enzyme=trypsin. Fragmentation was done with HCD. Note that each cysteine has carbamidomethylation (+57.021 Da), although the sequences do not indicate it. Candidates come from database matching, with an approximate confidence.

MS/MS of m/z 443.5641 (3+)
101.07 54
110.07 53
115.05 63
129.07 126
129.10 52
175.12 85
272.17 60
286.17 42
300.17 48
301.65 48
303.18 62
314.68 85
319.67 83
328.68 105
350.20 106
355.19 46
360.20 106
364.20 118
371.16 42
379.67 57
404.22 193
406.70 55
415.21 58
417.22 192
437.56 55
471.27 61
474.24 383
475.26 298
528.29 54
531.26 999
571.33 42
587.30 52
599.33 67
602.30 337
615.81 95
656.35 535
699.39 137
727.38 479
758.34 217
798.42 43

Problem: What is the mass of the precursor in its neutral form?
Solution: By the relation M = (m/z − 1.00728) × 3, M is 1327.670 Da.

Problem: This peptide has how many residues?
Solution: Number of residues: 17.

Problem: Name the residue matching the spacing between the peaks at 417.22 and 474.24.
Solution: The two peaks differ by 57.02; this matches glycine (G), residue mass 57.02.

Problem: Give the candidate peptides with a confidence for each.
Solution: SRGGLGAGAAGGGGAGR
ID confidence: 99%
Other possibilities: none in contention

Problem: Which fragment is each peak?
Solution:
- internal GA-28, 101.07
- internal GG, 115.05
- internal GA, 129.07
- y1, 175.12
- b7^2+, 300.17
- y8^2+, 301.65
- y3, 303.18
- b8-18^2+, 319.67
- b8^2+, 328.68
- b9-18^2+, 355.19
- y4, 360.20
- b9^2+, 364.20
- y5, 417.22
- p-18^3+, 437.56
- b5, 471.27
- y6, 474.24
- b6, 528.29
- y7, 531.26
- a7, 571.33
- b7, 599.33
- y8, 602.30
- b8, 656.35
- a9, 699.39
- b9, 727.38
- b10, 798.42